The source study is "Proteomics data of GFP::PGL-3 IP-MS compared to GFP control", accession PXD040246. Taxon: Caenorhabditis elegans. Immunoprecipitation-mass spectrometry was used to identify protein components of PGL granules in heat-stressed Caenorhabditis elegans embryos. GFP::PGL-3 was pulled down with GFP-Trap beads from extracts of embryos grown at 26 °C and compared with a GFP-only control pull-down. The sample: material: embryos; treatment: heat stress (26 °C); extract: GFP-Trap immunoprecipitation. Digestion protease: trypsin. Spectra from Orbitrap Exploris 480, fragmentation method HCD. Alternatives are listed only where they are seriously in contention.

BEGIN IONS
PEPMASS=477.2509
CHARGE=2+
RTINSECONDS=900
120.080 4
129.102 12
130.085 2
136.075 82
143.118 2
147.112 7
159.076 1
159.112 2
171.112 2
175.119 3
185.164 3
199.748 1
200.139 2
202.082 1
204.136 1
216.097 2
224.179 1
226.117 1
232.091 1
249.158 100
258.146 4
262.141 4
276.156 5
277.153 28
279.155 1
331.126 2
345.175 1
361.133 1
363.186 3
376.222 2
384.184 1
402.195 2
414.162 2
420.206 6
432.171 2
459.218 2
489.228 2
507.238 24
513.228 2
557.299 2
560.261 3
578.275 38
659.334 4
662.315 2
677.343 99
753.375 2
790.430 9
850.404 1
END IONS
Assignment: YIVASGSEK (confidence 99%)
Modified residues: none
Formula: C42H68N10O15
Calculated monoisotopic mass: 952.4866 Da
From protein: Target of rapamycin complex subunit lst8 (mlst-8, P91040)
Residues: 297-305
Taxon: Caenorhabditis elegans
Order not shown by the fragments: none
Fragment assignments:
| m/z | ion |
|---|---|
| 129.102 | y1-18 |
| 130.085 | y1-17 |
| 136.075 | Y immonium |
| 143.118 | internal-VA-28 |
| 147.112 | y1 |
| 159.076 | internal-AS |
| 171.112 | internal-VA |
| 216.097 | internal-ASG |
| 232.091 | internal-SGS |
| 249.158 | a2 |
| 258.146 | y2-18 |
| 276.156 | y2 |
| 277.153 | b2 |
| 345.175 | y3-18 |
| 361.133 | internal-SGSE |
| 363.186 | y3 |
| 376.222 | b3 |
| 402.195 | y4-18 |
| 420.206 | y4 |
| 489.228 | y5-18 |
| 507.238 | y5 |
| 560.261 | y6-18 |
| 578.275 | y6 |
| 659.334 | y7-18 |
| 677.343 | y7 |
| 790.430 | y8 |